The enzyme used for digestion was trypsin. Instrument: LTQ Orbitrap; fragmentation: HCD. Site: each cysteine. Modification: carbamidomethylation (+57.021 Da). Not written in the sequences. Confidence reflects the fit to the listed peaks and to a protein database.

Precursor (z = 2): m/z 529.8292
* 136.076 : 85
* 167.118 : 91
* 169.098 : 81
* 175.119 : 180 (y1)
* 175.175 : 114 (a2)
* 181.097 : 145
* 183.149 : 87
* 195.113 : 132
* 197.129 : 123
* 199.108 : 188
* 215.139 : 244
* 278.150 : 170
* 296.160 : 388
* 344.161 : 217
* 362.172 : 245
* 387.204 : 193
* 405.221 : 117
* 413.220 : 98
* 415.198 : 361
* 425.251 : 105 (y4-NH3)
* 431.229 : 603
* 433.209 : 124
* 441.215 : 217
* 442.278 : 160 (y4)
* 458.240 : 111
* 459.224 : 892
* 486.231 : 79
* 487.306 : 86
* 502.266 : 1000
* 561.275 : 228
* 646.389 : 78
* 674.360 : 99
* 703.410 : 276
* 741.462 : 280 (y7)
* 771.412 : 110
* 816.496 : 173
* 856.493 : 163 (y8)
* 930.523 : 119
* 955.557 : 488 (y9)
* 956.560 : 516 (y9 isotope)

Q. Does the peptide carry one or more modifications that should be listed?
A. Yes, the peptide has a deuterated dimethyl label on the N-terminus.

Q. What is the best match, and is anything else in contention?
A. (+32.06)-AVDSLVPIGR
P(correct): 90%